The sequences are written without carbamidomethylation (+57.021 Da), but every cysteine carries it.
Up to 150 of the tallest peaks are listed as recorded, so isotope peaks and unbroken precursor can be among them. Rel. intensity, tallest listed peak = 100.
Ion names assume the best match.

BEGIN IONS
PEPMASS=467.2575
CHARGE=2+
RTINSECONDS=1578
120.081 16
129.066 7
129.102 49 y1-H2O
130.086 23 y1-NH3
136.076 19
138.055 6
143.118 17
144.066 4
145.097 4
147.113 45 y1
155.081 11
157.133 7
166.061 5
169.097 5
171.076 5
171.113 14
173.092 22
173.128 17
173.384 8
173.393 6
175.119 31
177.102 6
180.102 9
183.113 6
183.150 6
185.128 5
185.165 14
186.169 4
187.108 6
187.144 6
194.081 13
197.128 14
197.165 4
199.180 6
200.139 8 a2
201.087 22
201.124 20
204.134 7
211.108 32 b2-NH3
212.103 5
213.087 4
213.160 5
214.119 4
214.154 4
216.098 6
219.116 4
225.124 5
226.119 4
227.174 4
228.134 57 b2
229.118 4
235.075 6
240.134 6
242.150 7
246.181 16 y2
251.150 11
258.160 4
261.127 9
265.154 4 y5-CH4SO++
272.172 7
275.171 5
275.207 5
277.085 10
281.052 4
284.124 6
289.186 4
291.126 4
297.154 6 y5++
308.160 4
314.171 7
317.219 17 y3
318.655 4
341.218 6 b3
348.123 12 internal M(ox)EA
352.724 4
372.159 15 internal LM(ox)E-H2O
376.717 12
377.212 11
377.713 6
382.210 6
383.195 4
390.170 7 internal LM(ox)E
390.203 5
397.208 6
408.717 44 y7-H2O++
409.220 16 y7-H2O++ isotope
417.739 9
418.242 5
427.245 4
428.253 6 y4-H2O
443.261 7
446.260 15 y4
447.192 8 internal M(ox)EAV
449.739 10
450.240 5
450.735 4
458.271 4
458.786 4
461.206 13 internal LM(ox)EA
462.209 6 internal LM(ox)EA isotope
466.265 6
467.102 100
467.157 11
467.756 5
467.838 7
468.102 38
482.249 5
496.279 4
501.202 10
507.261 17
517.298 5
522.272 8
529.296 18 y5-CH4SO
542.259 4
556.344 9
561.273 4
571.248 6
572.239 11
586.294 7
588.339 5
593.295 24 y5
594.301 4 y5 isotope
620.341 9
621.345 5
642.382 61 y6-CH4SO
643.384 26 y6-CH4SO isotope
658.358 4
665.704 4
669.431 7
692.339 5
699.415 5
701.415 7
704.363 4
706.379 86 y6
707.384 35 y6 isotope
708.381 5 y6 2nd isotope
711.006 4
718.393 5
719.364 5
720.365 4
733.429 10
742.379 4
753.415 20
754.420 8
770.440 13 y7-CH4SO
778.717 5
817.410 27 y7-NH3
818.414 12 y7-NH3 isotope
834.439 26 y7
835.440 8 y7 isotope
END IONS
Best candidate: VQLM(ox)EAVK
Probability correct: 99%
Other possibilities: n/a
Modified residues: oxidation on M4 | Molecular formula: C40H72N10O13S | Mass error: +0.4 ppm | Explained intensity: 43% | Precursor neutral mass: 932.500 Da

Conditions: Experimental condition: organism: human gut microbiota; material: fecal microbes (stool). The digestion used trypsin. Instrument = Orbitrap Fusion; fragmentation = HCD.